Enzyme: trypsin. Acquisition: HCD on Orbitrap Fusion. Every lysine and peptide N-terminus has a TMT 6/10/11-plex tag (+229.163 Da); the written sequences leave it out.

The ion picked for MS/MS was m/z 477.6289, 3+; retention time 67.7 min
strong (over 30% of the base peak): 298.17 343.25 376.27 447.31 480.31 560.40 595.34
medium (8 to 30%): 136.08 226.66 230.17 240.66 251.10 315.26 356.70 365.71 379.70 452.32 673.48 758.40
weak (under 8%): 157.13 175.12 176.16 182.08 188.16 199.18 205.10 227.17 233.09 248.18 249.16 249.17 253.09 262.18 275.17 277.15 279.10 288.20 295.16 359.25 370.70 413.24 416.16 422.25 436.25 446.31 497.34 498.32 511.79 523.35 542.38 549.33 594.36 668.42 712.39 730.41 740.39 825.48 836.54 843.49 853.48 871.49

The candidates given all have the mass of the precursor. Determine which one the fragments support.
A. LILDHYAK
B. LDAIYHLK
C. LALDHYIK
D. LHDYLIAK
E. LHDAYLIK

D = LHDYLIAK.

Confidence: 0.99
Fragment matches:
376.27: y(1)
447.31: y(2)
560.40: y(3)
673.48: y(4)
836.54: y(5)
343.25: b(1)
480.31: b(2)
240.66: b(2)^2+
595.34: b(3)
298.17: b(3)^2+
758.40: b(4)
379.70: b(4)^2+
871.49: b(5)
436.25: b(5)^2+
359.25: y(1)-NH3
542.38: y(3)-H2O
740.39: b(4)-H2O
370.70: b(4)-H2O^2+
853.48: b(5)-H2O
315.26: a(1)
452.32: a(2)
730.41: a(4)
843.49: a(5)
199.18: int. LI-CO
227.17: int. LI
249.16: int. YL-CO
251.10: int. DY-CO
253.09: int. HD
277.15: int. YL
279.10: int. DY
416.16: int. HDY
136.08: Imm-Y
230.17: whole tag